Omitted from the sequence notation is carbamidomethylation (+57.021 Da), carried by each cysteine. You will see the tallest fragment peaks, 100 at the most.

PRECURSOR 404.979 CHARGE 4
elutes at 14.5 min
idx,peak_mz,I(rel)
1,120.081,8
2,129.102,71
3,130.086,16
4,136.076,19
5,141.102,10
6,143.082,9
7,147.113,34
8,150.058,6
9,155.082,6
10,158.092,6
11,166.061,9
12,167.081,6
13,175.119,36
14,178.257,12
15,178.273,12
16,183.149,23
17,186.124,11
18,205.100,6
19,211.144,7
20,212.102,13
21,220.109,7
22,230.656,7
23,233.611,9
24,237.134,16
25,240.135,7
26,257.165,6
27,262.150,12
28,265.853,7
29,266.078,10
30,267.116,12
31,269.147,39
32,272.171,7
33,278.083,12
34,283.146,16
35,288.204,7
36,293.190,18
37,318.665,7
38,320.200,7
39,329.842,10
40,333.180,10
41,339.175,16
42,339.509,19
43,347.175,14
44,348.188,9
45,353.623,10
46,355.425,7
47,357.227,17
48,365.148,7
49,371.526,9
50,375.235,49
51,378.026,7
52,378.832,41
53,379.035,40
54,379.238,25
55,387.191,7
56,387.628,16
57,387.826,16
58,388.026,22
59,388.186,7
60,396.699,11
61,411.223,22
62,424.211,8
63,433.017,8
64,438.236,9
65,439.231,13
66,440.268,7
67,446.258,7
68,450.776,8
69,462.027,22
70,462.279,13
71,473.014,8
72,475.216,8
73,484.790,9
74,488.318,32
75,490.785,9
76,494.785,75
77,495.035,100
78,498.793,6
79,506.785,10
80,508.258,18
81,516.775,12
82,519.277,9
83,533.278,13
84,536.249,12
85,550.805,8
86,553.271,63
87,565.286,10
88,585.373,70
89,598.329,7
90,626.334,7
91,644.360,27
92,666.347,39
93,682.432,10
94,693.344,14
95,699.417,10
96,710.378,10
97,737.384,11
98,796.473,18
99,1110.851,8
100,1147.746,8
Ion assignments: 158.092 -> y1-17, 175.119 -> y1, 205.100 -> b3^2, 233.611 -> b4^2, 262.150 -> y2, 283.146 -> b5^2, 293.190 -> y5^2, 318.665 -> b6^2, 347.175 -> b7^2, 357.227 -> y3-18, 375.235 -> y3, 411.223 -> b8^2, 488.318 -> y4, 508.258 -> b10-17^2, 516.775 -> b10^2, 565.286 -> b5, 585.373 -> y5, 693.344 -> b7, 699.417 -> y6, 796.473 -> y7
Interpretation: HRDGVAGKPNPLLSR
How sure: very strong, 99%
Not ruled out: none in contention
Monoisotopic mass: 1615.8907 Da
Matched intensity: 24%
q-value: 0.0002
Observed mass: 1615.887 Da
Order not shown by the fragments: H1-D3

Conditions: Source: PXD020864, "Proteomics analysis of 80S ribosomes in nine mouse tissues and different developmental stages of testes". Sample species: Mus musculus. Experimental condition: material: testis; time: 4 weeks postnatal; extract: 80S ribosome (monosome) proteins. Protein digestion was performed with trypsin. Instrument: Orbitrap Fusion Lumos, HCD.